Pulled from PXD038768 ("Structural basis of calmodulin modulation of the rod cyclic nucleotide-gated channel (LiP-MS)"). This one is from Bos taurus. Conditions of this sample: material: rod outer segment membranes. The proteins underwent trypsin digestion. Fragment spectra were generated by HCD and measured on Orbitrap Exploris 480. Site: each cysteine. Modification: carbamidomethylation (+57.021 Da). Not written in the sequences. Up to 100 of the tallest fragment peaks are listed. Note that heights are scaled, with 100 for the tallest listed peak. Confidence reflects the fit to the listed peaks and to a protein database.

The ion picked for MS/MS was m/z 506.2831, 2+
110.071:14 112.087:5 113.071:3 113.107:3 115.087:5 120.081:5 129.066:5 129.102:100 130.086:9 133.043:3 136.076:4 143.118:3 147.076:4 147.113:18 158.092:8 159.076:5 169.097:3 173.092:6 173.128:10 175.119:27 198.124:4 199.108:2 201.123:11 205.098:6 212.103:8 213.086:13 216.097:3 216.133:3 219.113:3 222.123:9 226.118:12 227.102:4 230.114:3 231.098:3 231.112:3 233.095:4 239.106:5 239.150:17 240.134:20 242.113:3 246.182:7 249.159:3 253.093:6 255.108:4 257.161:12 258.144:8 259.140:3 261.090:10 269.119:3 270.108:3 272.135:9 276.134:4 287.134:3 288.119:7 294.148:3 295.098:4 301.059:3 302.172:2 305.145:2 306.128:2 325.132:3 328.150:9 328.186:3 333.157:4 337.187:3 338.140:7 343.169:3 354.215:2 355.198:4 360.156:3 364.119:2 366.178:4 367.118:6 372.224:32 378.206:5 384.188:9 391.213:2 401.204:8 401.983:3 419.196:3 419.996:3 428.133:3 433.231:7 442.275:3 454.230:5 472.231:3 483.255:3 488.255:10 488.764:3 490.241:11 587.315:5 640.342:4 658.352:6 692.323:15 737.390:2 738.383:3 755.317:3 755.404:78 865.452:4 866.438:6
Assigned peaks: y1 +K at 147.113; y3 +PQ at 372.224; y5 +SQ at 587.315; y6 +A at 658.352; y7 +P at 755.404; y7++ at 378.206; b2 +KQ at 257.161; b3 +P at 354.215; b6 +ASQ at 640.342; b7 +P at 737.390; b8 +Q at 865.452; b8++ at 433.231; y1-H2O at 129.102; y1-NH3 at 130.086; y2-NH3 at 258.144; y3-NH3 at 355.198; y4-NH3 at 483.255; y7-NH3 at 738.383; y8-NH3 at 866.438; b2-H2O at 239.150; b2-NH3 at 240.134; b3-NH3 at 337.187; internal ASQ at 287.134; internal QPAS at 384.188
Best hit: KQPASQPQK, firm
Molecular formula: C43H74N14O14
Calculated mass: 1010.5509 Da
Share of listed intensity explained: 47%
Bond coverage: 6 of 8
Source protein: MICOS complex subunit MIC60 (IMMT, F1MXX0)
Residues: 122-130
Peptide ends: one end was not made by the enzyme